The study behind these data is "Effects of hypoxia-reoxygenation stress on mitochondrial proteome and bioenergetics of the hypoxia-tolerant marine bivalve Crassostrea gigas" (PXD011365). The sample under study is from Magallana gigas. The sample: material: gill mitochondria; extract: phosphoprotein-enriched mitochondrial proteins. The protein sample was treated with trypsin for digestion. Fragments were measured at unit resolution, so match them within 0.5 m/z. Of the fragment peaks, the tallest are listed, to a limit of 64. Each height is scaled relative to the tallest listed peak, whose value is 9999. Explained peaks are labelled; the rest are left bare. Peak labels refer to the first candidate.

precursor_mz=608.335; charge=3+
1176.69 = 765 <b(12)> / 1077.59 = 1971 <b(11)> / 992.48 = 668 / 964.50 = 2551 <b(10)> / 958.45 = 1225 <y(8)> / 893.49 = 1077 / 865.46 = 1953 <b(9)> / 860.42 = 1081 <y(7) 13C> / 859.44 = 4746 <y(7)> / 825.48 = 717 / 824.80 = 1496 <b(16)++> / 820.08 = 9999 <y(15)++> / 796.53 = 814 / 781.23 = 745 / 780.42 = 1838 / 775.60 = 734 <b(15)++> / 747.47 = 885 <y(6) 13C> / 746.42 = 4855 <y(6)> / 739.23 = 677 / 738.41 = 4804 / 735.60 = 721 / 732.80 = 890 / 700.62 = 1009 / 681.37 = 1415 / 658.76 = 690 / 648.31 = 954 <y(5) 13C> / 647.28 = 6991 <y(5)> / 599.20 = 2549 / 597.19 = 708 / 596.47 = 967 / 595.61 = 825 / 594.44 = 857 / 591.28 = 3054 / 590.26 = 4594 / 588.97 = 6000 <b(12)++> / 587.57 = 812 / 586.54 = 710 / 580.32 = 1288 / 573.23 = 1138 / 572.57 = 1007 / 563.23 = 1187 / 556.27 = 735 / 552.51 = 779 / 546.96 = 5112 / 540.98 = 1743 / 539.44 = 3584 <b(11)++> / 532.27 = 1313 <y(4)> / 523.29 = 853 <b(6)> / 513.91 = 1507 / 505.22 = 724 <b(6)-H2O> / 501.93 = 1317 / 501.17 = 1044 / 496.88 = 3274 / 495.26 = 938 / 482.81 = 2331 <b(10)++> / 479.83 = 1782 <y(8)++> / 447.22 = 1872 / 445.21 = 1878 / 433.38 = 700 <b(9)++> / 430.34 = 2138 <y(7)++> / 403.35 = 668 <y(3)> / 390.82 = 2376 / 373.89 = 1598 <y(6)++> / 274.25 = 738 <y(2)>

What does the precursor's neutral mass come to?
Evaluating 3 × (m/z − 1.00728) gives 1821.983 Da.

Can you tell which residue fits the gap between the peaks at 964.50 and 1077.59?
gap=113.09; residue=leucine or isoleucine (L/I); residue mass=113.08

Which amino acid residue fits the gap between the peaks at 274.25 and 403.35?
Taking the difference yields 129.10, in agreement with glutamate (E), residue mass 129.04.

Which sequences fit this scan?
ALPAGLDNIVLVDEEVR [high, 99%]

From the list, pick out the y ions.
y2, y3, y4, y5, y6, y7, y8 and y15.

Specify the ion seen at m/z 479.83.
At m/z 479.83 the ion is y(8)++, which denotes the last 8 residues (VLVDEEVR), charge 2+.